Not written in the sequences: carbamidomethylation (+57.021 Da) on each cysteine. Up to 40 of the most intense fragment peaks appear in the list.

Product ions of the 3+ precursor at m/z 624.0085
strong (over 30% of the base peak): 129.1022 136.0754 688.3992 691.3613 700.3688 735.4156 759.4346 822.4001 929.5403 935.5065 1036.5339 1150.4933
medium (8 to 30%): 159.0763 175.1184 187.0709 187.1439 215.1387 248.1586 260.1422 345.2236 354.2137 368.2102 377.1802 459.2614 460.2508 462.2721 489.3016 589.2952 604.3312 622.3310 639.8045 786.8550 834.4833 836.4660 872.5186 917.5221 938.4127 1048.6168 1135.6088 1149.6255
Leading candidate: KHLNEIVTLMSDQLTK, high
Elemental formula: C81H140N22O26S | Calculated monoisotopic mass: 1869.0030 Da | Error: +0.4 ppm | Intensity explained: 46% | Backbone bonds with an ion: 8 of 15 | Species: Bacillus atrophaeus | Observed mass: 1869.004 Da | Residues whose order the peaks leave open: K1-E5, T8-L9, Q13-L14, T15-K16
Identified fragments:
ion	m/z
y1-H2O	129.1022
y2	248.1586
b6^2+	368.2102
b8-H2O^2+	459.2614
y4	489.3016
y5	604.3312
b5	622.3310
y6	691.3613
b6	735.4156
y7	822.4001
b7	834.4833
b8-H2O	917.5221
precursor^2+	935.5065
y9	1036.5339
b9	1048.6168
y10	1135.6088

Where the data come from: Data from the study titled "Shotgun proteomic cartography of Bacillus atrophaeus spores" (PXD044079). The sample was obtained from Bacillus atrophaeus ATCC 9372. Experimental condition: strain: ATCC 9372; material: spores; extract: SDS-PAGE single band, trypsin digest. Proteolytic enzyme: trypsin. Acquired on Q Exactive HF.